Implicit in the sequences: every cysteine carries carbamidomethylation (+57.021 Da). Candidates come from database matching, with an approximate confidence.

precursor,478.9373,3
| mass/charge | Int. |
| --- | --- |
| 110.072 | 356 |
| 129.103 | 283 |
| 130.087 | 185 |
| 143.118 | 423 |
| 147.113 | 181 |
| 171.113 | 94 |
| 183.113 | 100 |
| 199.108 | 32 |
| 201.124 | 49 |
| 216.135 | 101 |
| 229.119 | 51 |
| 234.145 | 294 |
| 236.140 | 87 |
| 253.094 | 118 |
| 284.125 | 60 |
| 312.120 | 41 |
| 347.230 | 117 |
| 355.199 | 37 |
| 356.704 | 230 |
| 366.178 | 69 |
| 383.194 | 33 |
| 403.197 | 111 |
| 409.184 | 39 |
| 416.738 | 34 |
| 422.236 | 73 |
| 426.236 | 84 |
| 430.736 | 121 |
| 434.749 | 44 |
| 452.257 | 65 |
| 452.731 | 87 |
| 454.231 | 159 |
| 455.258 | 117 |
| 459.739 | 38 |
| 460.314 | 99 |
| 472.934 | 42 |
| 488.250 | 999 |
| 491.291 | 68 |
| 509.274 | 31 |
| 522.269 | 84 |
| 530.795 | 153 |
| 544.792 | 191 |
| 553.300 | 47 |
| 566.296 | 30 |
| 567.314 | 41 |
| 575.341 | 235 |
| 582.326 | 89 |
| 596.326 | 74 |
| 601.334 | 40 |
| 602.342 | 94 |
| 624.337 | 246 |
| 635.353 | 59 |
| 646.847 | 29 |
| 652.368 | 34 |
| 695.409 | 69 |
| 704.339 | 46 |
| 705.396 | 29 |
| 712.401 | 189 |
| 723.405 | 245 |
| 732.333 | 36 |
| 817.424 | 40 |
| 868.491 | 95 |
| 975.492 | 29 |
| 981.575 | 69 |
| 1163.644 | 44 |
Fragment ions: no ion series assigned
Top candidate: unassigned

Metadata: This one is from Borreliella burgdorferi. Sample details: run type: fraction series; strain: B31-5A4; extract: total proteome, high pH reversed-phase fractionation; fraction: fraction 7.